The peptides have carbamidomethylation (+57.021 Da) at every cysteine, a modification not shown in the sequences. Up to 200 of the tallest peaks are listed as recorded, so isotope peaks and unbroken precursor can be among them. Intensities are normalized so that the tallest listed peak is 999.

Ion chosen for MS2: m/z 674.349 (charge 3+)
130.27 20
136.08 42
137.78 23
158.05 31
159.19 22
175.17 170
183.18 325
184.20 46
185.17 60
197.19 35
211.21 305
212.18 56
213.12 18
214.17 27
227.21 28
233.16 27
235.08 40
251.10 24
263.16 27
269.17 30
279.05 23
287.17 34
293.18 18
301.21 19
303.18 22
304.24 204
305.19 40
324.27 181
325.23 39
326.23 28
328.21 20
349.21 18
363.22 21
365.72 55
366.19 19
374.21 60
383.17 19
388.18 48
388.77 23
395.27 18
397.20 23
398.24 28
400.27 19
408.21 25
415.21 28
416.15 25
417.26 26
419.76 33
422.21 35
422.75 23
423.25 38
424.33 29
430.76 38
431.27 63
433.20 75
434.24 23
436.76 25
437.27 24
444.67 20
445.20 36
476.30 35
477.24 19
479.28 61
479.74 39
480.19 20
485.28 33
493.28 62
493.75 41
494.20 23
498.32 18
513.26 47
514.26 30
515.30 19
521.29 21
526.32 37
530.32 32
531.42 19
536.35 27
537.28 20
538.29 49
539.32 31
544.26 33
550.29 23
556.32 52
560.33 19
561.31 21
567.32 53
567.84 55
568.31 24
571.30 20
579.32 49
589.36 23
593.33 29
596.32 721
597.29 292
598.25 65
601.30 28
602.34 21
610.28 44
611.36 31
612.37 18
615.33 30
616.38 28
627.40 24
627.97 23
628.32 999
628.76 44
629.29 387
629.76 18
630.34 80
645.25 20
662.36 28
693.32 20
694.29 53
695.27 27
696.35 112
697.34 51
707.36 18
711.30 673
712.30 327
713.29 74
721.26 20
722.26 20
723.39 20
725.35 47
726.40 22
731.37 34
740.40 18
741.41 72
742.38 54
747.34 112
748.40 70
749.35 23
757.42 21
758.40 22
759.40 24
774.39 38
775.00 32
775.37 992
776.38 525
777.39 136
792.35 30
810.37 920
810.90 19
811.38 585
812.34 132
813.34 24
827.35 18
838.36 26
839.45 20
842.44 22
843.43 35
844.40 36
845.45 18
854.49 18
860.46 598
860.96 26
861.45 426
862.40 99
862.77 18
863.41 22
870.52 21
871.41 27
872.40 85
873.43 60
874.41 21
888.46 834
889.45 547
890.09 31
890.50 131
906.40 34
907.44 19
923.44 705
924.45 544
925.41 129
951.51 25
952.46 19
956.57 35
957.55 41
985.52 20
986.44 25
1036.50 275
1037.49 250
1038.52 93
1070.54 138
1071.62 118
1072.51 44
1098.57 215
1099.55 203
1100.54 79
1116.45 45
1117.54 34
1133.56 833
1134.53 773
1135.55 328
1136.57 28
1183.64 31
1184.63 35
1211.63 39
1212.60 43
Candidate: GREGIDFLPLLVDYEER (confidence 99%)
Modifications: none; Elemental formula: C91H141N23O29; Matched intensity: 47%; Backbone bonds with an ion: 13 of 16; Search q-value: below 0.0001; Protein match: Polyribonucleotide nucleotidyltransferase (pnp, Q115K2); Organism: Trichodesmium erythraeum; Measured neutral mass: 2020.025 Da
Labelled peaks: {"175.17": "y1", "304.24": "y2", "433.20": "y3", "596.32": "y4", "711.30": "y5", "810.37": "y6", "923.44": "y7", "1036.50": "y8", "1133.56": "y9", "214.17": "b2", "513.26": "b5", "628.32": "b6", "775.37": "b7", "888.46": "b8", "985.52": "b9", "1098.57": "b10", "1211.63": "b11", "747.34": "a7", "136.08": "immonium Y", "434.24": "y3 iso1", "597.29": "y4 iso1", "712.30": "y5 iso1", "776.38": "b7 iso1", "889.45": "b8 iso1"}

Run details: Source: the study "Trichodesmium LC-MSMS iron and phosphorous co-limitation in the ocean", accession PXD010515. The sample under study is from Trichodesmium erythraeum IMS101. The sample: strain: IMS101. Proteins were cut into peptides with trypsin. Measured on Orbitrap Fusion. Fragment tolerance: 0.5 m/z.